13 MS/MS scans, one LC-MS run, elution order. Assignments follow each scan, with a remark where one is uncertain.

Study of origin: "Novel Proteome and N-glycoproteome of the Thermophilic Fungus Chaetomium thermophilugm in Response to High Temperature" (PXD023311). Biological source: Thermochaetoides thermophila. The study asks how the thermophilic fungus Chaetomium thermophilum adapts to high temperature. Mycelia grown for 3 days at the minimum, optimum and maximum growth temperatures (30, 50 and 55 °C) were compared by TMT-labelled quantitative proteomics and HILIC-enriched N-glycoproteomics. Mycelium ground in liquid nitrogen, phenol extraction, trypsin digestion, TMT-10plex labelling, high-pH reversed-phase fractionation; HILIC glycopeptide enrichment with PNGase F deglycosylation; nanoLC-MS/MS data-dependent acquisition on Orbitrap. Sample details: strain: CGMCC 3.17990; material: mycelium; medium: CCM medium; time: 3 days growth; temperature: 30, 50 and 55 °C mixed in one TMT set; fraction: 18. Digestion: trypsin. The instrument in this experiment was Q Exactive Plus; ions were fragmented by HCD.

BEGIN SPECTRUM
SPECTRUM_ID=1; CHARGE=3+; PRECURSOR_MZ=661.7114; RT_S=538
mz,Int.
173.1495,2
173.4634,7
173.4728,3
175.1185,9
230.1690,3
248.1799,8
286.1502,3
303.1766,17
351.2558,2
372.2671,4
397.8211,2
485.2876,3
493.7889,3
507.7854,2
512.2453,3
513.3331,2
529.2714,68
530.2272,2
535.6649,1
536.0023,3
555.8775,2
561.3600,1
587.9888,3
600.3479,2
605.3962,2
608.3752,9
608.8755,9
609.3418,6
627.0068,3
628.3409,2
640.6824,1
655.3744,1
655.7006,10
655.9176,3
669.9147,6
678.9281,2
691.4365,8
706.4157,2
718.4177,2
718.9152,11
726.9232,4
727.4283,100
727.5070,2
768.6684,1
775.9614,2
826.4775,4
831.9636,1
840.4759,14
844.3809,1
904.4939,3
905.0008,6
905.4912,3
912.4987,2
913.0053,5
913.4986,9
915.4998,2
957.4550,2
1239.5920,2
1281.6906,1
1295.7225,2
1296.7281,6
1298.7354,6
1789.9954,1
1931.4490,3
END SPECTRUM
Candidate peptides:
1. (+229.16)-K(+229.16)RPANLAEDPEQR with an M+1 precursor [confident, 99%]
Peak identities: 175.1185 (y1); 303.1766 (y2); 529.2714 (y4); 844.3809 (y7); 957.4550 (y8); 1239.5920 (y11); 372.2671 (b2^2); 513.3331 (b5^2); 605.3962 (b7^2); 669.9147 (b8^2); 727.4283 (b9^2); 775.9614 (b10^2); 840.4759 (b11^2); 286.1502 (y2-NH3); 512.2453 (y4-NH3); 561.3600 (b6-NH3^2); 718.4177 (b9-H2O^2); 718.9152 (b9-NH3^2); 831.9636 (b11-NH3^2); 1789.9954 (b12-H2O); 655.3744 (precursor-H2O^3); 655.7006 (precursor-NH3^3); 230.1690 (cleaved tag)

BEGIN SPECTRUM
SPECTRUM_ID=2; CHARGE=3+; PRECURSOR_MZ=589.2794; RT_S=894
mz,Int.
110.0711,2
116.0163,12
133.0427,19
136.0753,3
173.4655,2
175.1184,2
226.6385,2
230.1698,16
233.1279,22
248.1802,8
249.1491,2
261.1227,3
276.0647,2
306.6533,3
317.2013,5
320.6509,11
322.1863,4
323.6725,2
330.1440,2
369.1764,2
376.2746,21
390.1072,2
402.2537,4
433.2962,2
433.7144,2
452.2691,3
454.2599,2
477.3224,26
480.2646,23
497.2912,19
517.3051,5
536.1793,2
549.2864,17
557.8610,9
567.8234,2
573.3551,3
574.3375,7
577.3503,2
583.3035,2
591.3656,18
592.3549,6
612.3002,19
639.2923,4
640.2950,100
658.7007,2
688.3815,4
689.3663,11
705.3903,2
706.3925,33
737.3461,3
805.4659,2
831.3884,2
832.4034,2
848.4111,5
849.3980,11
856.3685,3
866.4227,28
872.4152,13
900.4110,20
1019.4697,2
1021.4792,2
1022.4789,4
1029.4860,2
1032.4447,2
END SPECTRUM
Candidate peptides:
1. (+229.16)-SYC(+57.02)PYC(+57.02)N(+0.98)NTK(+229.16) [fairly confident, 90%]
2. (+229.16)-SYC(+57.02)PYC(+57.02)NN(+0.98)TK(+229.16) [doubtful, 5%]
Peak identities (best match): 376.2746 (y1); 477.3224 (y2); 591.3656 (y3); 706.3925 (y4); 866.4227 (y5); 433.7144 (y5^2); 1029.4860 (y6); 317.2013 (b1); 480.2646 (b2); 640.2950 (b3); 737.3461 (b4); 900.4110 (b5); 573.3551 (y3-H2O); 574.3375 (y3-NH3); 688.3815 (y4-H2O); 689.3663 (y4-NH3); 848.4111 (y5-H2O); 849.3980 (y5-NH3); 452.2691 (a2); 612.3002 (a3); 872.4152 (a5); 233.1279 (internal-PY-CO); 261.1227 (internal-PY); 276.0647 (internal-C(+57.02)N(+0.98)); 390.1072 (internal-C(+57.02)N(+0.98)N); 536.1793 (internal-PYC(+57.02)N(+0.98)); 133.0427 (immonium C(cam)); 136.0753 (immonium Y); 230.1698 (cleaved tag)

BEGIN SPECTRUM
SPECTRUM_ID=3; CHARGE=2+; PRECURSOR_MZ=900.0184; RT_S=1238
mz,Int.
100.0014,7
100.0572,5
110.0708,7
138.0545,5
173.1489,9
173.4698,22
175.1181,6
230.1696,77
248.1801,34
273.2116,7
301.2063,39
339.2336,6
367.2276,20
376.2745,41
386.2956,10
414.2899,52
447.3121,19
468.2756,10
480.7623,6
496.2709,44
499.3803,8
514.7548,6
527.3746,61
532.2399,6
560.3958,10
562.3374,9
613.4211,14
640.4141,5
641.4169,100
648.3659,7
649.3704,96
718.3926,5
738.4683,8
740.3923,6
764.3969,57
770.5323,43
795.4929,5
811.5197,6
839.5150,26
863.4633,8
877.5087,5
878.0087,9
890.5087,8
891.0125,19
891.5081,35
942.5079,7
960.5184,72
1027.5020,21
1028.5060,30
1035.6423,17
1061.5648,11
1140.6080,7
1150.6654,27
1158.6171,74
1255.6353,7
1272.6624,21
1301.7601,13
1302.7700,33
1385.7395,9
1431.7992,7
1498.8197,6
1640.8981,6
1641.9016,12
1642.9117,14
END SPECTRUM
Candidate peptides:
1. (+229.16)-HEPFATDPIIAK(+229.16) with an M+2 precursor [fairly confident, 95%]
Peak identities: 376.2745 (y1); 447.3121 (y2); 560.3958 (y3); 770.5323 (y5); 1301.7601 (y10); 367.2276 (b1); 496.2709 (b2); 740.3923 (b4); 1027.5020 (b7); 339.2336 (a1); 468.2756 (a2); 890.5087 (precursor-NH3^2); 110.0708 (immonium H); 230.1696 (cleaved tag); 891.0125 (precursor-NH3^2 13C); 891.5081 (precursor-NH3^2 13C2); 1028.5060 (b7 13C); 1302.7700 (y10 13C)
Probable second peptide in the scan: (+229.16)-ALLNPTPVNSGEK(+229.16), charge 2, m/z 899.53; its peaks: 414.2899 (b2); 527.3746 (b3); 562.3374 (y3); 641.4169 (b4); 649.3704 (y4); 738.4683 (b5); 839.5150 (b6); 1035.6423 (b8)

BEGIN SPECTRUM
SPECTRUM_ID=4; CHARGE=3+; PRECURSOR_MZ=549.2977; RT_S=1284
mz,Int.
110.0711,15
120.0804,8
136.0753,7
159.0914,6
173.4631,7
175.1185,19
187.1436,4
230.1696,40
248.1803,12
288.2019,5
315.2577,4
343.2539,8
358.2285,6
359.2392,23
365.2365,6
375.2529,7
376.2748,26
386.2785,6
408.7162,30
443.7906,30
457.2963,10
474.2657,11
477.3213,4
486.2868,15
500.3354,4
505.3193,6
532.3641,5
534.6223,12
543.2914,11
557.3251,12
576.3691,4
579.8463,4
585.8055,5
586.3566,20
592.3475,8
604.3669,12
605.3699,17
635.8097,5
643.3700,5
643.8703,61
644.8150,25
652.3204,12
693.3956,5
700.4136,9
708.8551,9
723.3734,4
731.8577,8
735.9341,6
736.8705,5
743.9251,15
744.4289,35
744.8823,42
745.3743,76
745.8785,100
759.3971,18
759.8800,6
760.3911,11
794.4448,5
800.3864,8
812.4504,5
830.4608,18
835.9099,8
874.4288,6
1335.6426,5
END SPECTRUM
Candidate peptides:
1. (+229.16)-INFPETTSEK(+229.16) and a sodium ion in place of a proton (+21.982 Da), position not fixed by the fragments [tentative, 40%]
2. other [tentative, 60%]
Peak identities: 376.2748 (y1); 505.3193 (y2); 592.3475 (y3); 693.3956 (y4); 794.4448 (y5); 652.3204 (y9^2); 343.2539 (b1); 457.2963 (b2); 604.3669 (b3); 586.3566 (b3-H2O); 315.2577 (a1); 576.3691 (a3); 543.2914 (precursor-H2O^3); 120.0804 (immonium F); 230.1696 (cleaved tag)

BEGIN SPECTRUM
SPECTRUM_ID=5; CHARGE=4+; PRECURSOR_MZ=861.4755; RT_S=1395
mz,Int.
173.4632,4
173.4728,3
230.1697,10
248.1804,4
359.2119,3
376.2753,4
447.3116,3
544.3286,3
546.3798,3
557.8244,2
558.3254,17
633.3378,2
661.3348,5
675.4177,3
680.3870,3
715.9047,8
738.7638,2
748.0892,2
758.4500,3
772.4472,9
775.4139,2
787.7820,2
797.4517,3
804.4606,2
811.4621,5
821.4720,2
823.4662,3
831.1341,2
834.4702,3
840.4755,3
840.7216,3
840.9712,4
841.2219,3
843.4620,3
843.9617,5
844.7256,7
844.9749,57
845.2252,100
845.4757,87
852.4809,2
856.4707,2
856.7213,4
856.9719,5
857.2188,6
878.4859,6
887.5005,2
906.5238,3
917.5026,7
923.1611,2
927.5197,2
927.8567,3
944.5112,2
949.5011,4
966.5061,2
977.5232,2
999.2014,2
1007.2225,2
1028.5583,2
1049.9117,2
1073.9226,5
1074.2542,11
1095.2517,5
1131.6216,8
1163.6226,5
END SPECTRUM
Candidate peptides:
1. (+229.16)-ESSQPK(+229.16)PFAIPDK(+229.16)EFTM(+15.99)EEVAK(+229.16) with an M+2 precursor [confident, 99%]
Peak identities: 376.2753 (y1); 447.3116 (y2); 546.3798 (y3); 675.4177 (y4); 804.4606 (y5); 843.4620 (y10^2); 949.5011 (y12^2); 633.3378 (y12^3); 1163.6226 (y16^2); 927.5197 (y18^3); 359.2119 (b1); 661.3348 (b4); 558.3254 (b6^2); 680.3870 (b8^2); 715.9047 (b9^2); 772.4472 (b10^2); 878.4859 (b12^2); 748.0892 (b14^3); 887.5005 (y6-CH4SO); 811.4621 (y10-CH4SO^2); 917.5026 (y12-CH4SO^2); 1131.6216 (y16-CH4SO^2); 844.9749 (precursor-CH4SO^4); 856.4707 (precursor-H2O^4); 856.7213 (precursor-NH3^4); 230.1697 (cleaved tag); 843.9617 (y10^2 13C); 845.2252 (precursor-CH4SO^4 13C); 845.4757 (precursor-CH4SO^4 13C2); 856.9719 (precursor-NH3^4 13C); 857.2188 (precursor-NH3^4 13C2); 927.8567 (y18^3 13C)

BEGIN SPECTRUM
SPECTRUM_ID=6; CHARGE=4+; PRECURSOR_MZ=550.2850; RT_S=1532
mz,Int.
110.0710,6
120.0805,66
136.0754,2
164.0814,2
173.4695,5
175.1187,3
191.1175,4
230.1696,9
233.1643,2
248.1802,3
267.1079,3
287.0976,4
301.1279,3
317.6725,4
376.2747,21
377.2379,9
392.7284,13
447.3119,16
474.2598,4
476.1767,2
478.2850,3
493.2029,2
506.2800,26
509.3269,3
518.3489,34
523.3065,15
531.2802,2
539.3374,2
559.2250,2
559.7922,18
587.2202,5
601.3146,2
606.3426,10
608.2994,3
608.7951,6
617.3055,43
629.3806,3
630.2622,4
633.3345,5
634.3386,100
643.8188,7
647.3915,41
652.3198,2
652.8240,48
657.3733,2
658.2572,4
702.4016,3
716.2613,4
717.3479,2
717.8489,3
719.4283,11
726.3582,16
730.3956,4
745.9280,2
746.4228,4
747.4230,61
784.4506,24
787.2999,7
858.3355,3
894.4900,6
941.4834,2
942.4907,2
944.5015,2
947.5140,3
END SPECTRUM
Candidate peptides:
1. (+229.16)-FEQLFAN(+0.98)GNYHEAAK(+229.16) [confident, 99%]
Peak identities: 376.2747 (y1); 447.3119 (y2); 518.3489 (y3); 647.3915 (y4); 784.4506 (y5); 392.7284 (y5^2); 947.5140 (y6); 474.2598 (y6^2); 531.2802 (y7^2); 559.7922 (y8^2); 617.3055 (y9^2); 652.8240 (y10^2); 726.3582 (y11^2); 377.2379 (b1); 506.2800 (b2); 634.3386 (b3); 747.4230 (b4); 894.4900 (b5); 629.3806 (y4-H2O); 608.2994 (y9-H2O^2); 608.7951 (y9-NH3^2); 643.8188 (y10-H2O^2); 717.3479 (y11-H2O^2); 717.8489 (y11-NH3^2); 730.3956 (b4-NH3); 478.2850 (a2); 606.3426 (a3); 719.4283 (a4); 267.1079 (internal-HE); 287.0976 (internal-N(+0.98)GN); 301.1279 (internal-YH); 110.0710 (immonium H); 120.0805 (immonium F); 136.0754 (immonium Y); 230.1696 (cleaved tag)

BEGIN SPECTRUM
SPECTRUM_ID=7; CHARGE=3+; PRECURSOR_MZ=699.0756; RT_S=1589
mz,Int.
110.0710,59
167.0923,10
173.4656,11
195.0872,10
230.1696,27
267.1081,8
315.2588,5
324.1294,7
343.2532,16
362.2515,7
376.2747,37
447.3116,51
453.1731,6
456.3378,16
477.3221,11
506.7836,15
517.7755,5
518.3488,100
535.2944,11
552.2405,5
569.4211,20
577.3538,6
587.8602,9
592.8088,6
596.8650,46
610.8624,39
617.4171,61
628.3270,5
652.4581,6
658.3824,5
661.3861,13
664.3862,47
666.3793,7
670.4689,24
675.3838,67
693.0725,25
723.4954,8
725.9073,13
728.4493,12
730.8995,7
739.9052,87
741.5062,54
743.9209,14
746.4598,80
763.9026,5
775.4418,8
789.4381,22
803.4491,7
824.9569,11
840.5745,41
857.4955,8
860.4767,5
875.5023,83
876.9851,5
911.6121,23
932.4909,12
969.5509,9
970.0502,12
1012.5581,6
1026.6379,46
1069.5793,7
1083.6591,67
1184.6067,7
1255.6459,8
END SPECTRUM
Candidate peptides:
1. (+229.16)-LLLTAVAN(+0.98)GHEEVAAK(+229.16) [confident, 99%]
Peak identities: 376.2747 (y1); 447.3116 (y2); 518.3488 (y3); 617.4171 (y4); 746.4598 (y5); 875.5023 (y6); 1012.5581 (y7); 506.7836 (y7^2); 1069.5793 (y8); 535.2944 (y8^2); 1184.6067 (y9); 592.8088 (y9^2); 1255.6459 (y10); 628.3270 (y10^2); 763.9026 (y13^2); 876.9851 (y15^2); 343.2532 (b1); 456.3378 (b2); 569.4211 (b3); 670.4689 (b4); 741.5062 (b5); 840.5745 (b6); 911.6121 (b7); 1026.6379 (b8); 1083.6591 (b9); 610.8624 (b10^2); 675.3838 (b11^2); 739.9052 (b12^2); 789.4381 (b13^2); 824.9569 (b14^2); 860.4767 (b15^2); 728.4493 (y5-H2O); 857.4955 (y6-H2O); 652.4581 (b4-H2O); 723.4954 (b5-H2O); 666.3793 (b11-H2O^2); 730.8995 (b12-H2O^2); 315.2588 (a1); 693.0725 (precursor-H2O^3); 167.0923 (internal-GH-CO); 195.0872 (internal-GH); 267.1081 (internal-HE); 324.1294 (internal-GHE); 453.1731 (internal-GHEE); 110.0710 (immonium H); 230.1696 (cleaved tag)

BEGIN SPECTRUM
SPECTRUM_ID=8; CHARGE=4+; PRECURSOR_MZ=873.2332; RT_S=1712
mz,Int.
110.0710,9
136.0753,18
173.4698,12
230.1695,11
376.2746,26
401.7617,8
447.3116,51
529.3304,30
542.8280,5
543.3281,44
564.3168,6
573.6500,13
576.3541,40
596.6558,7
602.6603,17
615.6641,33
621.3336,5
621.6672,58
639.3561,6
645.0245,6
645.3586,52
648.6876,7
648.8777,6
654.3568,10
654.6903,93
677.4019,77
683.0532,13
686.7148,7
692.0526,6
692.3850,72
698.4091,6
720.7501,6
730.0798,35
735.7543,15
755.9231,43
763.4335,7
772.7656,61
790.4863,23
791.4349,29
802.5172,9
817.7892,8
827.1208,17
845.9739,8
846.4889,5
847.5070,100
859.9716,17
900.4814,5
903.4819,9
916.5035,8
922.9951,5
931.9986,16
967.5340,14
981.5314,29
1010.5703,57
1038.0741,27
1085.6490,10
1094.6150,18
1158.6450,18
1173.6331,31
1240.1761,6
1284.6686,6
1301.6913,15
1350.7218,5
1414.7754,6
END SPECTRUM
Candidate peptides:
1. (+229.16)-TK(+229.16)NPWPNVDAHSGVLLQYYGLTEAK(+229.16) with an M+1 precursor [confident, 99%]
Peak identities: 376.2746 (y1); 447.3116 (y2); 576.3541 (y3); 677.4019 (y4); 790.4863 (y5); 847.5070 (y6); 1010.5703 (y7); 1173.6331 (y8); 1301.6913 (y9); 1414.7754 (y10); 802.5172 (b3); 401.7617 (b3^2); 1085.6490 (b5); 543.3281 (b5^2); 648.8777 (b7^2); 698.4091 (b8^2); 755.9231 (b9^2); 791.4349 (b10^2); 859.9716 (b11^2); 573.6500 (b11^3); 903.4819 (b12^2); 602.6603 (b12^3); 931.9986 (b13^2); 621.6672 (b13^3); 981.5314 (b14^2); 654.6903 (b14^3); 1038.0741 (b15^2); 692.3850 (b15^3); 1094.6150 (b16^2); 730.0798 (b16^3); 1158.6450 (b17^2); 772.7656 (b17^3); 1240.1761 (b18^2); 827.1208 (b18^3); 900.4814 (b20^3); 1284.6686 (y9-NH3); 922.9951 (b13-H2O^2); 110.0710 (immonium H); 136.0753 (immonium Y); 230.1695 (cleaved tag)

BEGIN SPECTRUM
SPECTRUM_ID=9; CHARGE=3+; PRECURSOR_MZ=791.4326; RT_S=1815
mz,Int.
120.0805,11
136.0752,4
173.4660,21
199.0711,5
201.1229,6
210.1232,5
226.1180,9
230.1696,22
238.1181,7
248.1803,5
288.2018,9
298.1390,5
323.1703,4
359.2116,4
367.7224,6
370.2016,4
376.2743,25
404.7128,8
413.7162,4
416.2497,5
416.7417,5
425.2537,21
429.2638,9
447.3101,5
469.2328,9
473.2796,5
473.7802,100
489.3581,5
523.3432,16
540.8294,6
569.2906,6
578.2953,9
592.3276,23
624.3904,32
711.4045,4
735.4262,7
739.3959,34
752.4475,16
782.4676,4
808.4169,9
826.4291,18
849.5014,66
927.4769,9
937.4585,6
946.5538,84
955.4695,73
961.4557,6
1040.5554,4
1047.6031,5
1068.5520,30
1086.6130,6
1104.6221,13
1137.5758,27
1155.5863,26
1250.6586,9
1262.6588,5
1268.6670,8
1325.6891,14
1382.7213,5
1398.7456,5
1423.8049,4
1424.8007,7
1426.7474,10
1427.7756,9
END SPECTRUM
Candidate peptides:
1. (+229.16)-AQYFSEISLGTPPQTFK(+229.16) [confident, 99%]
Peak identities: 376.2743 (y1); 523.3432 (y2); 624.3904 (y3); 752.4475 (y4); 849.5014 (y5); 425.2537 (y5^2); 946.5538 (y6); 473.7802 (y6^2); 1047.6031 (y7); 1104.6221 (y8); 429.2638 (b2); 592.3276 (b3); 739.3959 (b4); 826.4291 (b5); 955.4695 (b6); 1068.5520 (b7); 1155.5863 (b8); 1268.6670 (b9); 1325.6891 (b10); 1426.7474 (b11); 735.4262 (y4-NH3); 367.7224 (y4-H2O^2); 416.2497 (y5-H2O^2); 416.7417 (y5-NH3^2); 1086.6130 (y8-H2O); 808.4169 (b5-H2O); 937.4585 (b6-H2O); 1137.5758 (b8-H2O); 1250.6586 (b9-H2O); 711.4045 (a4); 927.4769 (a6); 1040.5554 (a7); 1398.7456 (a11); 201.1229 (internal-IS); 226.1180 (internal-PQ); 323.1703 (internal-PPQ); 120.0805 (immonium F); 136.0752 (immonium Y); 230.1696 (cleaved tag)

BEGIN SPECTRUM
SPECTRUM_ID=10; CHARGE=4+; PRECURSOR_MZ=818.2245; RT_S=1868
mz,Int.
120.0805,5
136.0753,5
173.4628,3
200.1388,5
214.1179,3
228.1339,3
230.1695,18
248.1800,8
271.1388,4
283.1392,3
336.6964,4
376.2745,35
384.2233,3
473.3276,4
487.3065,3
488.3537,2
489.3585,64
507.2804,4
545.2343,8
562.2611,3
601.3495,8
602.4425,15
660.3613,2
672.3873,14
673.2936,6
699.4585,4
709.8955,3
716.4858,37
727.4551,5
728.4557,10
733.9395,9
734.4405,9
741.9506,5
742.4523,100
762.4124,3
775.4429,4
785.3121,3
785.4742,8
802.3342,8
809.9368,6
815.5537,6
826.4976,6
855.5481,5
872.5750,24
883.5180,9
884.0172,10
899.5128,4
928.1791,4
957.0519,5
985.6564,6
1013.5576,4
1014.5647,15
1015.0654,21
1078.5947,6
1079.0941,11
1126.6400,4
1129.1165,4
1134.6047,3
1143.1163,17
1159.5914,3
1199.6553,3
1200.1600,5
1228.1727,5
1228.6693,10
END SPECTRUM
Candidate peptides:
1. (+229.16)-ASVNALNNLK(+229.16)PANFDQQ(+0.98)LGVNIIK(+229.16) [leaning, 65%]
2. (+229.16)-ASVNALNNLK(+229.16)PANFDQ(+0.98)QLGVNIIK(+229.16) [doubtful, 30%]
Peak identities (best match): 376.2745 (y1); 489.3585 (y2); 602.4425 (y3); 716.4858 (y4); 815.5537 (y5); 872.5750 (y6); 985.6564 (y7); 487.3065 (b3); 601.3495 (b4); 672.3873 (b5); 785.4742 (b6); 899.5128 (b7); 1013.5576 (b8); 1126.6400 (b9); 742.4523 (b10^2); 826.4976 (b12^2); 883.5180 (b13^2); 957.0519 (b14^2); 1014.5647 (b15^2); 1078.5947 (b16^2); 1143.1163 (b17^2); 1199.6553 (b18^2); 1228.1727 (b19^2); 699.4585 (y4-NH3); 855.5481 (y6-NH3); 733.9395 (b10-NH3^2); 1134.6047 (b17-NH3^2); 200.1388 (internal-LN-CO); 214.1179 (internal-VN); 228.1339 (internal-LN); 271.1388 (internal-GVN); 283.1392 (internal-PAN); 384.2233 (internal-LGVN); 545.2343 (internal-PANFD); 673.2936 (internal-PANFDQ); 120.0805 (immonium F); 230.1695 (cleaved tag); 734.4405 (b10-NH3^2 13C); 884.0172 (b13^2 13C); 1015.0654 (b15^2 13C); 1079.0941 (b16^2 13C); 1200.1600 (b18^2 13C); 1228.6693 (b19^2 13C)

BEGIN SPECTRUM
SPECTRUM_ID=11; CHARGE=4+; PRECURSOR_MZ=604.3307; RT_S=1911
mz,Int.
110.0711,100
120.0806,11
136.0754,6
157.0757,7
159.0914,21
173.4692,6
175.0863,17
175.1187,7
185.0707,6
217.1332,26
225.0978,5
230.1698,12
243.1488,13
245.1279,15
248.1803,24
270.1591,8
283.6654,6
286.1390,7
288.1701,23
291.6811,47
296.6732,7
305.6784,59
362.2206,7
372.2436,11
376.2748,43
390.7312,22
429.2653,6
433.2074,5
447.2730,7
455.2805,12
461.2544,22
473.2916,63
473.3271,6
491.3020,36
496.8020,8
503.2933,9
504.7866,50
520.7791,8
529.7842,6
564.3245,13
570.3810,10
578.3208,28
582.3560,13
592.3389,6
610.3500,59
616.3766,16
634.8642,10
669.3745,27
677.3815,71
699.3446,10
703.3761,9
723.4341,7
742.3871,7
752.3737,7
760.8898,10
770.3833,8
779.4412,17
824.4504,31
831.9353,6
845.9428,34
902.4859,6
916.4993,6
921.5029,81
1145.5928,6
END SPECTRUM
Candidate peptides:
1. (+229.16)-AATHIGLDFLSHPFWDK(+229.16) with an M+1 precursor [confident, 99%]
Peak identities: 376.2748 (y1); 491.3020 (y2); 677.3815 (y3); 824.4504 (y4); 921.5029 (y5); 461.2544 (y5^2); 529.7842 (y6^2); 1145.5928 (y7); 703.3761 (y9^2); 760.8898 (y10^2); 845.9428 (y12^2); 902.4859 (y13^2); 372.2436 (b2); 473.2916 (b3); 610.3500 (b4); 305.6784 (b4^2); 723.4341 (b5); 362.2206 (b5^2); 390.7312 (b6^2); 447.2730 (b7^2); 504.7866 (b8^2); 578.3208 (b9^2); 634.8642 (b10^2); 520.7791 (y6-H2O^2); 752.3737 (y10-NH3^2); 455.2805 (b3-H2O); 592.3389 (b4-H2O); 296.6732 (b4-H2O^2); 669.3745 (b11-H2O^2); 582.3560 (a4); 217.1332 (internal-PF-CO); 225.0978 (internal-SH); 245.1279 (internal-PF); 286.1390 (internal-GLD); 433.2074 (internal-GLDF); 110.0711 (immonium H); 120.0806 (immonium F); 159.0914 (immonium W); 230.1698 (cleaved tag)

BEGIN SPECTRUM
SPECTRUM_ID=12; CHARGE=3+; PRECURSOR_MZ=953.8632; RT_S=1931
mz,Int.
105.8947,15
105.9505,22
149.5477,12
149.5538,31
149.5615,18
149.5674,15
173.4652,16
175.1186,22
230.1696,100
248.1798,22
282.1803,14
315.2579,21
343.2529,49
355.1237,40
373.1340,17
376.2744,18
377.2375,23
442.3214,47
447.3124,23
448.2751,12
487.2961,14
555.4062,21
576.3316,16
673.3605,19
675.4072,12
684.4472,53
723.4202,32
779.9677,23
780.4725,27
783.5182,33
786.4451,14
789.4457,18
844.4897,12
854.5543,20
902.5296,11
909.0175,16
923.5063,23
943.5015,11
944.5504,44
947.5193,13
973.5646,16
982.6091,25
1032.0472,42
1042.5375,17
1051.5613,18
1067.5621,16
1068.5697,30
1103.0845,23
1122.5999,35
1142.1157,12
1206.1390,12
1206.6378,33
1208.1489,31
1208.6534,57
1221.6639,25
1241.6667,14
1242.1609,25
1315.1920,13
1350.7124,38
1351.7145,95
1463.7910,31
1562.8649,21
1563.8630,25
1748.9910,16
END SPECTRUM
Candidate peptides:
1. (+229.16)-FAGAVNLALK(+229.16)DEEGFDFEAK(+229.16) with an M+1 precursor [fairly confident, 90%]
Peak identities: 376.2744 (y1); 447.3124 (y2); 723.4202 (y4); 1042.5375 (y7); 943.5015 (y12^2); 1206.1390 (y18^2); 1241.6667 (y19^2); 377.2375 (b1); 448.2751 (b2); 576.3316 (b4); 675.4072 (b5); 789.4457 (b6); 902.5296 (b7); 973.5646 (b8); 779.9677 (b11^2); 844.4897 (b12^2); 909.0175 (b13^2); 1068.5697 (b16^2); 1142.1157 (b17^2); 1206.6378 (b18^2); 1242.1609 (b19^2); 947.5193 (precursor-H2O^3); 230.1696 (cleaved tag); 780.4725 (b11^2 13C)

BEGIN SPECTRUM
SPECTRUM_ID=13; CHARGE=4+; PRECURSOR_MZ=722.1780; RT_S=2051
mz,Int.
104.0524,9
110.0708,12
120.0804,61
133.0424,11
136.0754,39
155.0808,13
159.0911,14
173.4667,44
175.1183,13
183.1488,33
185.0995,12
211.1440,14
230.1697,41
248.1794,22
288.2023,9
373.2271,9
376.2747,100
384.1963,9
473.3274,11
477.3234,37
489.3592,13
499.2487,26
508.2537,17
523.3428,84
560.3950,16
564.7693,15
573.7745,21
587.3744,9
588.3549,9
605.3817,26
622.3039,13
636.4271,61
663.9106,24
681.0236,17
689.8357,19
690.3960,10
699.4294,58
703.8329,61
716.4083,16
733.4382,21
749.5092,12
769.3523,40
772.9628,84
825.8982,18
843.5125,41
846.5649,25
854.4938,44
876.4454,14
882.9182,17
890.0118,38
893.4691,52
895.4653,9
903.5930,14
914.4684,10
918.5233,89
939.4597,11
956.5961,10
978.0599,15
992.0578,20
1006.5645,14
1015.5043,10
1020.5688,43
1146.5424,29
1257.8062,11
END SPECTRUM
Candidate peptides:
1. (+229.16)-ILK(+229.16)NE(+57.02)GVGAFYAGFGPILFK(+229.16) [leaning, 65%]
2. other [doubtful, 35%]
Peak identities: 376.2747 (y1); 523.3428 (y2); 636.4271 (y3); 749.5092 (y4); 846.5649 (y5); 903.5930 (y6); 663.9106 (b8^2); 699.4294 (b9^2); 772.9628 (b10^2); 854.4938 (b11^2); 890.0118 (b12^2); 918.5233 (b13^2); 992.0578 (b14^2); 1020.5688 (b15^2); 155.0808 (internal-GP); 183.1488 (internal-PI-CO); 211.1440 (internal-PI); 120.0804 (immonium F); 136.0754 (immonium Y); 230.1697 (cleaved tag)